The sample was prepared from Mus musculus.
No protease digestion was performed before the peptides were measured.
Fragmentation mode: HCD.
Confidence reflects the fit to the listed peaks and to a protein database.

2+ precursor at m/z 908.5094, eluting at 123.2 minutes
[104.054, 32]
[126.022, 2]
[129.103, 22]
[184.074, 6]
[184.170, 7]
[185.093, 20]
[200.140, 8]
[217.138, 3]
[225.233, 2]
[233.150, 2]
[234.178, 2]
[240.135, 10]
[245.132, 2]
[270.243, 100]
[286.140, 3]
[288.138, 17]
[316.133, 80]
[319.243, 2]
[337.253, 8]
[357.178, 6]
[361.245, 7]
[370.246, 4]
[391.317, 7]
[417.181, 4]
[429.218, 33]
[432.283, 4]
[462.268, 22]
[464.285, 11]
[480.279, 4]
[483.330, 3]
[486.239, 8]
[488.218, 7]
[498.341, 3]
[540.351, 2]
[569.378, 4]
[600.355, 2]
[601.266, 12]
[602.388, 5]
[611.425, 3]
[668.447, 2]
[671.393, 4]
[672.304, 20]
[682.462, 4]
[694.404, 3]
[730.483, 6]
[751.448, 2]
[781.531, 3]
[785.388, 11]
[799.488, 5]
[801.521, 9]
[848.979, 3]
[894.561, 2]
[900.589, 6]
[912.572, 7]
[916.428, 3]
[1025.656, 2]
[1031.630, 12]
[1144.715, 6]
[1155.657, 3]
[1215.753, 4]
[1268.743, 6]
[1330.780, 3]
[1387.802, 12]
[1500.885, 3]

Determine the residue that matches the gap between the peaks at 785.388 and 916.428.
Observed 131.040, residue mass 131.040, matched to methionine (M).

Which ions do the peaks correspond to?
104.05 immonium M; 185.09 b2; 200.14 internal-AK; 217.14 internal-ML-CO; 233.15 y2; 245.13 internal-ML; 286.14 internal-LGD; 288.14 a3; 316.13 b3; 357.18 internal-LGDA; 361.25 y3; 370.25 internal-AKGL; 417.18 internal-MLGD; 429.22 b4; 432.28 y4; 486.24 b5; 601.27 b6; 602.39 y6; 672.30 b7; 694.40 y14 2+; 730.48 y7; 785.39 b8; 801.52 y8; 848.98 b17 2+; 900.59 y9; 916.43 b9; 1031.63 y10; 1144.72 y11; 1215.75 y12; 1330.78 y13; 1387.80 y14; 1500.89 y15

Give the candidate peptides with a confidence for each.
(+42.01)-AAMLGDAIMVAKGLAKLT
Chance of being right: 99%

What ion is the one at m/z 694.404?
The signal at m/z 694.404 corresponds to y14 2+, namely the last 14 residues (GDAIMVAKGLAKLT), charge 2+.